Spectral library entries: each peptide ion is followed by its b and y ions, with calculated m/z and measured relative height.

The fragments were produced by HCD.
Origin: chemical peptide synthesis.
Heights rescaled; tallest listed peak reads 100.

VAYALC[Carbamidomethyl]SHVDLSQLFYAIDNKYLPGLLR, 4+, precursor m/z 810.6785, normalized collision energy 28
1) {171.113, 100} (b2)
2) {175.119, 18} (y1)
3) {278.184, 11} (y5^2)
4) {288.203, 6} (y2)
5) {334.176, 33} (b3)
6) {405.213, 12} (b4)
7) {458.309, 8} (y4)
8) {537.327, 17} (y9^2)
9) {555.361, 95} (y5)
10) {594.840, 6} (y10^2)
11) {651.382, 14} (y11^2)
12) {668.445, 33} (y6)
13) {686.901, 21} (y12^2)
14) {722.848, 9} (b13^2)
15) {768.433, 42} (y13^2)
16) {779.390, 6} (b14^2)
17) {825.785, 10} (y21^3)
18) {831.509, 48} (y7)
19) {841.967, 46} (y14^2)
20) {898.509, 27} (y15^2)
21) {908.139, 27} (y23^3)
22) {945.834, 50} (y24^3)
23) {959.604, 7} (y8)
24) {969.513, 54} (y25^3)
25) {1006.054, 26} (y17^2)
26) {1023.867, 85} (y26^3)
27) {1047.546, 45} (y27^3)
28) {1073.647, 20} (y9)
29) {1116.514, 7} (b10)
30) {1120.110, 34} (y19^2)
31) {1169.644, 21} (y20^2)
32) {1188.674, 34} (y10)
33) {1229.598, 5} (b11)
34) {1238.173, 10} (y21^2)
35) {1281.689, 17} (y22^2)
36) {1301.758, 18} (y11)
37) {1372.795, 17} (y12)
38) {1535.858, 19} (y13)
39) {1682.927, 7} (y14)

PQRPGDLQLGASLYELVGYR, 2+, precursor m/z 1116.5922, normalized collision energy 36
1) {175.119, 40} (y1)
2) {226.119, 21} (b2)
3) {382.220, 47} (b3)
4) {395.204, 14} (y3)
5) {494.272, 6} (y4)
6) {567.307, 8} (b11^2)
7) {607.356, 28} (y5)
8) {610.823, 18} (b12^2)
9) {651.321, 100} (b6)
10) {667.365, 5} (b13^2)
11) {734.893, 6} (y13^2)
12) {736.399, 7} (y6)
13) {748.896, 5} (b14^2)
14) {764.405, 4} (b7)
15) {813.418, 6} (b15^2)
16) {892.464, 8} (b8)
17) {899.462, 4} (y7)
18) {1004.037, 9} (y18^2)
19) {1005.548, 5} (b9)
20) {1012.546, 4} (y8)
21) {1029.536, 4} (b19^2)
22) {1062.569, 4} (b10)
23) {1099.578, 13} (y9)
24) {1133.606, 4} (b11)
25) {1170.615, 6} (y10)
26) {1220.638, 6} (b12)
27) {1227.637, 18} (y11)
28) {1333.722, 5} (b13)
29) {1340.721, 12} (y12)
30) {1468.779, 16} (y13)
31) {1581.864, 55} (y14)
32) {1625.828, 10} (b15)
33) {1738.912, 4} (b16)
34) {1850.965, 22} (y17)

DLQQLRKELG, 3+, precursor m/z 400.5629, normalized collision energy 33
1) {189.123, 49} (y2)
2) {229.118, 25} (b2)
3) {301.685, 4} (y5^2)
4) {357.177, 3} (b3)
5) {358.227, 15} (y6^2)
6) {422.256, 43} (y7^2)
7) {446.261, 12} (y4)
8) {486.285, 100} (y8^2)
9) {506.283, 3} (b8^2)
10) {542.827, 87} (y9^2)
11) {602.362, 18} (y5)
12) {715.446, 39} (y6)
13) {843.505, 27} (y7)
14) {971.563, 3} (y8)

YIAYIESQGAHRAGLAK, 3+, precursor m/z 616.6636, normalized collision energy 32
1) {147.113, 4} (y1)
2) {218.150, 4} (y2)
3) {277.155, 29} (b2)
4) {348.192, 17} (b3)
5) {388.255, 2} (y4)
6) {440.759, 1} (y9^2)
7) {459.293, 4} (y5)
8) {511.255, 1} (b4)
9) {548.305, 16} (y11^2)
10) {612.826, 23} (y12^2)
11) {615.394, 4} (y6)
12) {624.339, 1} (b5)
13) {669.368, 29} (y13^2)
14) {750.900, 26} (y14^2)
15) {752.453, 6} (y7)
16) {786.418, 100} (y15^2)
17) {823.490, 3} (y8)
18) {842.960, 6} (y16^2)
19) {880.511, 13} (y9)
20) {1008.570, 5} (y10)
21) {1095.602, 12} (y11)
22) {1224.644, 7} (y12)

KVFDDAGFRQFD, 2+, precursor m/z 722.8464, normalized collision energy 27
1) {228.171, 25} (b2)
2) {490.266, 17} (b4)
3) {565.273, 14} (y4)
4) {605.293, 30} (b5)
5) {656.328, 35} (b11^2)
6) {769.363, 19} (y6)
7) {840.400, 42} (y7)
8) {955.427, 39} (y8)
9) {1070.454, 30} (y9)
10) {1217.522, 100} (y10)
11) {1316.591, 33} (y11)

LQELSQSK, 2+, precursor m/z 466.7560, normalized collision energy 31
1) {147.113, 8} (y1)
2) {225.121, 17} (y4^2)
3) {234.145, 23} (y2)
4) {242.150, 44} (b2)
5) {281.663, 3} (y5^2)
6) {362.203, 7} (y3)
7) {371.193, 7} (b3)
8) {410.214, 5} (y7^2)
9) {449.235, 32} (y4)
10) {562.320, 26} (y5)
11) {691.362, 100} (y6)
12) {819.421, 18} (y7)

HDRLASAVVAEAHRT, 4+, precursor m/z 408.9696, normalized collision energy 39
1) {120.066, 5} (y1)
2) {205.101, 6} (b3^2)
3) {207.116, 22} (y3^2)
4) {242.635, 8} (y4^2)
5) {253.093, 4} (b2)
6) {261.643, 3} (b4^2)
7) {276.167, 18} (y2)
8) {297.161, 12} (b5^2)
9) {340.677, 47} (b6^2)
10) {342.675, 3} (y6^2)
11) {376.196, 100} (b7^2)
12) {409.194, 9} (b3)
13) {413.226, 34} (y3)
14) {425.730, 41} (b8^2)
15) {475.264, 5} (b9^2)
16) {484.263, 54} (y4)
17) {522.278, 2} (b4)
18) {593.315, 5} (b5)
19) {613.305, 29} (y5)
20) {680.347, 17} (b6)
21) {684.342, 30} (y6)
22) {751.385, 86} (b7)
23) {783.411, 6} (y7)
24) {850.453, 42} (b8)
25) {949.521, 3} (b9)

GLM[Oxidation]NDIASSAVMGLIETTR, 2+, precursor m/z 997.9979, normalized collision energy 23
1) {175.119, 16} (y1)
2) {276.167, 7} (y2)
3) {318.148, 6} (b3)
4) {377.214, 20} (y3)
5) {506.257, 56} (y4)
6) {547.218, 23} (b5)
7) {619.341, 47} (y5)
8) {660.302, 49} (b6)
9) {731.339, 44} (b7)
10) {789.446, 79} (y7)
11) {818.371, 20} (b8)
12) {912.945, 8} (y17^2)
13) {920.487, 84} (y8)
14) {969.487, 5} (y18^2)
15) {976.440, 27} (b10)
16) {1019.555, 55} (y9)
17) {1075.509, 29} (b11)
18) {1090.593, 32} (y10)
19) {1177.625, 41} (y11)
20) {1206.549, 44} (b12)
21) {1264.657, 87} (y12)
22) {1335.694, 100} (y13)
23) {1376.655, 16} (b14)
24) {1448.778, 23} (y14)
25) {1489.739, 8} (b15)

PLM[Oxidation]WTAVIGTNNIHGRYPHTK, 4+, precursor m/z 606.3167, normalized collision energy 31
1) {147.113, 6} (y1)
2) {211.144, 4} (b2)
3) {248.160, 3} (y2)
4) {358.180, 11} (b3)
5) {429.733, 1} (y7^2)
6) {479.916, 2} (y12^3)
7) {482.272, 2} (y4)
8) {498.924, 5} (y13^3)
9) {536.618, 11} (y14^3)
10) {544.259, 5} (b4)
11) {554.804, 2} (y9^2)
12) {611.826, 4} (y10^2)
13) {668.847, 9} (y11^2)
14) {716.344, 37} (b6)
15) {719.371, 18} (y12^2)
16) {747.882, 100} (y13^2)
17) {804.424, 53} (y14^2)
18) {815.412, 23} (b7)
19) {853.958, 8} (y15^2)
20) {858.458, 3} (y7)
21) {889.462, 3} (b16^2)
22) {889.476, 3} (y16^2)
23) {985.518, 2} (b9)
24) {995.517, 4} (y8)

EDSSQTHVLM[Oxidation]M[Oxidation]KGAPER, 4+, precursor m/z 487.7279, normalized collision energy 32
1) {175.119, 30} (y1)
2) {201.111, 5} (y3^2)
3) {245.077, 3} (b2)
4) {329.188, 5} (y6^2)
5) {401.214, 28} (y3)
6) {402.705, 8} (y7^2)
7) {434.222, 14} (y11^3)
8) {467.904, 35} (y12^3)
9) {472.251, 17} (y4)
10) {476.223, 17} (y8^2)
11) {510.590, 12} (y13^3)
12) {529.273, 100} (y5)
13) {532.765, 27} (y9^2)
14) {539.601, 50} (y14^3)
15) {568.612, 49} (y15^3)
16) {582.299, 31} (y10^2)
17) {606.954, 14} (y16^3)
18) {650.829, 22} (y11^2)
19) {657.368, 14} (y6)
20) {701.352, 21} (y12^2)
21) {765.382, 3} (y13^2)
22) {804.403, 6} (y7)

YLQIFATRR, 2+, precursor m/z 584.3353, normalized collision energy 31
1) {175.119, 100} (y1)
2) {277.155, 56} (b2)
3) {325.690, 7} (y5^2)
4) {331.220, 5} (y2)
5) {382.232, 15} (y6^2)
6) {405.213, 97} (b3)
7) {432.268, 9} (y3)
8) {446.262, 89} (y7^2)
9) {502.804, 66} (y8^2)
10) {503.305, 53} (y4)
11) {518.297, 15} (b4)
12) {650.373, 61} (y5)
13) {665.366, 5} (b5)
14) {763.457, 42} (y6)
15) {891.516, 36} (y7)
16) {993.552, 42} (b8)

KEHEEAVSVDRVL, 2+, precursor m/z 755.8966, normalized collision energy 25
1) {258.145, 5} (b2)
2) {387.271, 18} (y3)
3) {395.204, 14} (b3)
4) {502.298, 6} (y4)
5) {524.246, 13} (b4)
6) {601.367, 5} (y5)
7) {627.328, 100} (y11^2)
8) {640.815, 13} (b11^2)
9) {653.289, 12} (b5)
10) {688.399, 30} (y6)
11) {690.349, 33} (b12^2)
12) {691.849, 35} (y12^2)
13) {724.326, 12} (b6)
14) {787.467, 17} (y7)
15) {823.394, 19} (b7)
16) {858.504, 17} (y8)
17) {910.427, 2} (b8)
18) {987.547, 18} (y9)
19) {1009.495, 2} (b9)
20) {1116.589, 15} (y10)
21) {1124.522, 6} (b10)
22) {1253.648, 6} (y11)
23) {1382.691, 1} (y12)

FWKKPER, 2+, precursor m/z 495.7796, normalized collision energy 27
1) {175.119, 14} (y1)
2) {329.206, 33} (y5^2)
3) {334.155, 46} (b2)
4) {401.214, 39} (y3)
5) {422.245, 40} (y6^2)
6) {462.250, 5} (b3)
7) {529.309, 57} (y4)
8) {590.345, 6} (b4)
9) {657.404, 100} (y5)
10) {816.440, 6} (b6)
11) {843.484, 5} (y6)

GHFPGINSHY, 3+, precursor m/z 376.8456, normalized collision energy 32
1) {182.081, 7} (y1)
2) {195.088, 98} (b2)
3) {319.140, 50} (y2)
4) {342.156, 100} (b3)
5) {406.172, 13} (y3)
6) {439.209, 4} (b4)
7) {496.230, 46} (b5)
8) {520.215, 25} (y4)